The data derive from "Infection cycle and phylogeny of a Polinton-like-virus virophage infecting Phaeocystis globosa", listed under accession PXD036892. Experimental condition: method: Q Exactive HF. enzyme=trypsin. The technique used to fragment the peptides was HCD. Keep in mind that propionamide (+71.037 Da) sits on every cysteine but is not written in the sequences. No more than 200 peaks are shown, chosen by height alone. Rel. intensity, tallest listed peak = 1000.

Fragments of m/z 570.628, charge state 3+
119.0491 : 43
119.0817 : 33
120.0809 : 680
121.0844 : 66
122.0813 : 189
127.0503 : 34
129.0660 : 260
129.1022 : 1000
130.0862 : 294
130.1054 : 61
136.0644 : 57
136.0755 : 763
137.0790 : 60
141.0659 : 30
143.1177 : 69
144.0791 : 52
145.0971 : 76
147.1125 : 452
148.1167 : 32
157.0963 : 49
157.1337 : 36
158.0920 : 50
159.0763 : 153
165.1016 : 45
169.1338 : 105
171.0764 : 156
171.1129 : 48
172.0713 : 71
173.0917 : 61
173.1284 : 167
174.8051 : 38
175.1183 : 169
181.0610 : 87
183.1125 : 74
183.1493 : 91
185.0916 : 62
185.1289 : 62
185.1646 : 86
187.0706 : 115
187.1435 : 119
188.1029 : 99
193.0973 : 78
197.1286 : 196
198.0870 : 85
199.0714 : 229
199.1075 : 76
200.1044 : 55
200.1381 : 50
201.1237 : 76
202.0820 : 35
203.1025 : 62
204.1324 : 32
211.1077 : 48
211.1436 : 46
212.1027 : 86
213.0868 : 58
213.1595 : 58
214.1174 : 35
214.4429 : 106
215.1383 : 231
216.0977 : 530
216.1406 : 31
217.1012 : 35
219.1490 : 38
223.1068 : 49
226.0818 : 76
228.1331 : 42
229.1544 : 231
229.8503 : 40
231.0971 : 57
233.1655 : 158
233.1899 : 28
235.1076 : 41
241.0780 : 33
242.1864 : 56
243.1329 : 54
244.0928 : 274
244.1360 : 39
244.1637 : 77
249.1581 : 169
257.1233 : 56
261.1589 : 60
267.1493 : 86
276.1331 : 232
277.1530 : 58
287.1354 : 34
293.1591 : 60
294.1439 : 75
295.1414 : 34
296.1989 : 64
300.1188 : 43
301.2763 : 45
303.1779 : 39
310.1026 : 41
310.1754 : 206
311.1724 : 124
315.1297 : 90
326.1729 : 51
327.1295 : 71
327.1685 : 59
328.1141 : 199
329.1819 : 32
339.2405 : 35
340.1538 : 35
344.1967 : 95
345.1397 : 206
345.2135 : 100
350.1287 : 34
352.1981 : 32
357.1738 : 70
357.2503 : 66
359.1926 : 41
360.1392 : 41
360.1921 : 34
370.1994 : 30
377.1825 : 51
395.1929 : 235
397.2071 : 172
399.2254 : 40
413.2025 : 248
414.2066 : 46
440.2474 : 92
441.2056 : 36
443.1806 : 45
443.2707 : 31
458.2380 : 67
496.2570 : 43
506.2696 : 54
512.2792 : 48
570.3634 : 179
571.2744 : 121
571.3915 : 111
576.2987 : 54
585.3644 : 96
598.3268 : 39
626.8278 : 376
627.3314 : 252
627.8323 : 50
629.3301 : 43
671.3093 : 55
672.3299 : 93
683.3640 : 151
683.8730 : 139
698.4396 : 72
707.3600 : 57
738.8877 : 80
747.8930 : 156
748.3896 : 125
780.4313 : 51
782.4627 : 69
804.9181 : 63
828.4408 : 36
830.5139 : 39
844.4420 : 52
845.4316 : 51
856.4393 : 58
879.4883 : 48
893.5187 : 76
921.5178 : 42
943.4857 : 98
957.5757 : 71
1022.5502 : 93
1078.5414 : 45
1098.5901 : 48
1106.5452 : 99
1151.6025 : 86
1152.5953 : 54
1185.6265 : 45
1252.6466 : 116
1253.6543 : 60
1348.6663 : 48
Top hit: TNEITEELRQVSYK 99%
Modifications: none
Monoisotopic mass: 1708.8632 Da
Matched intensity: 37%
Observed mass: 1708.862 Da
What each peak is: 129.1022 y1-H2O, 130.0862 y1-NH3, 130.1054 y1-H2O M+1, 136.0755 imm. Y, 137.0790 imm. Y M+1, 147.1125 y1, 148.1167 y1 M+1, 188.1029 a2, 198.0870 b2-H2O, 199.0714 b2-NH3, 199.1075 y3^2+, 216.0977 b2, 217.1012 b2 M+1, 310.1754 y2, 327.1295 b3-H2O, 328.1141 b3-NH3, 345.1397 b3, 357.1738 int(NEI), 360.1392 int(TEE), 397.2071 y3, 576.2987 y9^2+, 626.8278 y10^2+, 627.3314 y10^2+ M+1, 627.8323 y10^2+ M+2, 683.3640 y11^2+, 738.8877 y12-H2O^2+, 747.8930 y12^2+, 748.3896 y12^2+ M+1, 780.4313 y6, 804.9181 y13^2+, 893.5187 y7, 1022.5502 y8, 1151.6025 y9, 1252.6466 y10, 1253.6543 y10 M+1